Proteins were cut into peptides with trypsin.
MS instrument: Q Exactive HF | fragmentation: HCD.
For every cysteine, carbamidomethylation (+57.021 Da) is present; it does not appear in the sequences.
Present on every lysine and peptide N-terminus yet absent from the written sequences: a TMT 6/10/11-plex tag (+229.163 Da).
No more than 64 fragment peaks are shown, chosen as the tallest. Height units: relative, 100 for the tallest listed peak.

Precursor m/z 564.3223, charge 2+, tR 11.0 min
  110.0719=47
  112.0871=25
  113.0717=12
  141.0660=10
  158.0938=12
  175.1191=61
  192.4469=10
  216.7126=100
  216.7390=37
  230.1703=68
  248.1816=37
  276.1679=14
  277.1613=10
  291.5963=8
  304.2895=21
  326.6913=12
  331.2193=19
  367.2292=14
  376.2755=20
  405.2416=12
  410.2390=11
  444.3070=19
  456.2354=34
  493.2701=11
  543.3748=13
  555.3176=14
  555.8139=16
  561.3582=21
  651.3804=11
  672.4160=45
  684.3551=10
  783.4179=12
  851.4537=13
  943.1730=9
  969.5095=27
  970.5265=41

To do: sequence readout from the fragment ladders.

The precursor m/z of 564.3223 at charge 2+ translates to a neutral mass of 1126.630 Da.

y series, reading in from the C-terminus, initial value water plus a proton (19.018):
y1 175.1191: +156.1013 = R
y ion 456.2354: +281.1163 = an unresolved gap
y ion 684.3551: +228.1197 = a gap, perhaps D + L/I, or E + V
Difference between MH+ and the last y ion: 443.28 = a gap, perhaps L/I + T, after taking off the terminal +229.16

Reading the b ions from the N-terminus, with a proton (1.007) as the start:
b1 331.2193: +330.2120 = T with the terminal +229.16
b2 444.3070: +113.0877 = L/I
b3 543.3748: +99.0678 = V
b4 672.4160: +129.0412 = E

Reading, N- to C-terminus: TLVE[281.1163]R (unresolved stretches are given as masses). I and L are not distinguished.

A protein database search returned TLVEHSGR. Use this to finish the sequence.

281.1163 Da is HSG, whose residues add up to 281.112.
Calculated mass 1126.630 Da; observed 1126.630 Da.

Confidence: high, 98%
Matched peaks: 110.0719 immonium H | 112.0871 immonium R-NH3 | 158.0938 y1-NH3 | 175.1191 y1 | 230.1703 tag ion | 331.2193 b1 | 405.2416 b5++ | 444.3070 b2 | 456.2354 y4 | 543.3748 b3 | 555.3176 parent-H2O++ | 555.8139 parent-NH3++ | 672.4160 b4 | 684.3551 y6